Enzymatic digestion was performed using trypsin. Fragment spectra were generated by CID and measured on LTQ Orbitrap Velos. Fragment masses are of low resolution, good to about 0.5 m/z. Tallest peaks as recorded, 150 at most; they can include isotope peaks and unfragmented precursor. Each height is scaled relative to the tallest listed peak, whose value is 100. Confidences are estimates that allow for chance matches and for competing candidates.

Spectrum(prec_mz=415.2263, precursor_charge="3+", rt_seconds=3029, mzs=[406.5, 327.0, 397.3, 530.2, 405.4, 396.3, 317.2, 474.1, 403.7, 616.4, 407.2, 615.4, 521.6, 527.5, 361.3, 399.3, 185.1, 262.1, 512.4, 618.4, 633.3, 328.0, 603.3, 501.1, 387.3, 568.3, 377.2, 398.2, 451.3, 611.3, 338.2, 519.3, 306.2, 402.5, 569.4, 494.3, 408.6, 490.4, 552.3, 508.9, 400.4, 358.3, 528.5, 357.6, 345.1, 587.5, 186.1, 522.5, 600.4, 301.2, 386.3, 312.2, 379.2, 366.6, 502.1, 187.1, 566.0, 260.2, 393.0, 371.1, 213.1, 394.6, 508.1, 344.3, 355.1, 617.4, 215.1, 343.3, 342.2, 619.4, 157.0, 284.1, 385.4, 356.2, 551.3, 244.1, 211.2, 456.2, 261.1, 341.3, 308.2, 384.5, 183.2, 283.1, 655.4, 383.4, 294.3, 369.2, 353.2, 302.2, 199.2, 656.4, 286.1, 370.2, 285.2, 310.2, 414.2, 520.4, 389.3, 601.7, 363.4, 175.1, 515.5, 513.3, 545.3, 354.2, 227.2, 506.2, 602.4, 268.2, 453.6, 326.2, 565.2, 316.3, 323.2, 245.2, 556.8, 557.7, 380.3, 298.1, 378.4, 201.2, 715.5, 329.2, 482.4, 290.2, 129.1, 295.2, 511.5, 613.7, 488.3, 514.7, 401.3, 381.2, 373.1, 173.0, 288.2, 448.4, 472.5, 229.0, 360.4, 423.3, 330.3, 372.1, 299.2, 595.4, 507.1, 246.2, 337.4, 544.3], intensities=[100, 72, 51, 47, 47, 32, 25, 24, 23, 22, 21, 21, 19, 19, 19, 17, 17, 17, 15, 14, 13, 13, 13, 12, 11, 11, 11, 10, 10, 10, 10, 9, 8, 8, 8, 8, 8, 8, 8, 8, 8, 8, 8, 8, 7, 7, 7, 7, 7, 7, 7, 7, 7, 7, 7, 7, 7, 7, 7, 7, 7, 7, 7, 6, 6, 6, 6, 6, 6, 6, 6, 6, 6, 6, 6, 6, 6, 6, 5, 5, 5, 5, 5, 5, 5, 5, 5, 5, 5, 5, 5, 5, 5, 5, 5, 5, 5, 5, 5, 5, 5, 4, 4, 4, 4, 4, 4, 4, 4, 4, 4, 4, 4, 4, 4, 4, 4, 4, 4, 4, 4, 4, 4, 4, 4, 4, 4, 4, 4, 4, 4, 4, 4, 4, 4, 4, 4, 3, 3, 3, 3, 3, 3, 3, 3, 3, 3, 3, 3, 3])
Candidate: AILTLVNNDDR
Probability correct: 99%
Modified residues: none
Chemical formula: C52H90N16O19
Error: +0.2 ppm
Intensity explained: 12%
Residues the ladder does not order: A1-I2, L3-T4, N8-D10
Matched peaks:
175.1,y1+
519.3,y4+
633.3,y5+
317.2,y5++
530.2,y9++
185.1,b2+
399.3,b4+
512.4,b5+
306.2,b6++
494.3,b5-H2O+
513.3,b5+ iso1